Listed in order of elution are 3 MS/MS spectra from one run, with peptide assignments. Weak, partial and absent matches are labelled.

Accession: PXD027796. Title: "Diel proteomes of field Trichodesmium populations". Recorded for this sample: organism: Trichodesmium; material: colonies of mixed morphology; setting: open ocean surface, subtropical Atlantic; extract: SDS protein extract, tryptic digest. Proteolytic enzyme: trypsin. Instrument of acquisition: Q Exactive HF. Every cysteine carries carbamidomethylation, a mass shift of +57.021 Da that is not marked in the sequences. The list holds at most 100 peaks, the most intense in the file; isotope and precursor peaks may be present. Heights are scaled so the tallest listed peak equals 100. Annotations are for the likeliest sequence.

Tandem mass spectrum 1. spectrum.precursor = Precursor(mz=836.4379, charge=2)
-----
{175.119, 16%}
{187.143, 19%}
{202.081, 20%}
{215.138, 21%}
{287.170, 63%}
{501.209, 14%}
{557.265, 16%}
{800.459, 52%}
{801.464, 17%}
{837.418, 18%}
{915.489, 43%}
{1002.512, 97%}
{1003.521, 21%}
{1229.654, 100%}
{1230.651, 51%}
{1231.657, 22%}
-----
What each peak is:
mz,ion
1229.654,y(12)
1002.512,y(9)
800.459,y(7)
1230.651,y(12) isotope
915.489,y(8)
1231.657,y(12) 2nd isotope
1003.521,y(9) isotope
202.081,b(3)
801.464,y(7) isotope
175.119,y(1)
557.265,b(7)
Assignment: SGGIQGGISN(deam)GENIVLR, 90%
Mass error: +1.5 ppm; Order not shown by the fragments: S1-G3, I4-Q5, G11-L16

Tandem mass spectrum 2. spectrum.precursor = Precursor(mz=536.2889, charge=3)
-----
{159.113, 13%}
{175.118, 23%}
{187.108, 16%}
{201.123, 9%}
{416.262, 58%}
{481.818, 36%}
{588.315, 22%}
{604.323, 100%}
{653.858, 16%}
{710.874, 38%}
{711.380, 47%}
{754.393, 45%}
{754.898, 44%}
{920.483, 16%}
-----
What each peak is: no ion series assigned
Assignment: unassigned

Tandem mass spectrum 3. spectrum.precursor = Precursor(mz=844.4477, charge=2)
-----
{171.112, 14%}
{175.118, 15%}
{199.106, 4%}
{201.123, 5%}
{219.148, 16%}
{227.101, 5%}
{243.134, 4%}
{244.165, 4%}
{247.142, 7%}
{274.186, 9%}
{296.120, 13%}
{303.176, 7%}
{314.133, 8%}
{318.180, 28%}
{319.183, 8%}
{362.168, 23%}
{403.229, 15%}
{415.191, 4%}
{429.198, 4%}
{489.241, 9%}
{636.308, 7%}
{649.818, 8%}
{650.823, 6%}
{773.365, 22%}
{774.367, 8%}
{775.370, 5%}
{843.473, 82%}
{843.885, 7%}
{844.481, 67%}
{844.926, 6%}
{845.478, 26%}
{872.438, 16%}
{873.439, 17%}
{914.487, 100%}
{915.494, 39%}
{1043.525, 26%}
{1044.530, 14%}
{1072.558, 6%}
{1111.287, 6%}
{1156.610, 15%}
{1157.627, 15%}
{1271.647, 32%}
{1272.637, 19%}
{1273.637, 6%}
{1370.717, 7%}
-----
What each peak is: no ion series assigned
Assignment: no reliable match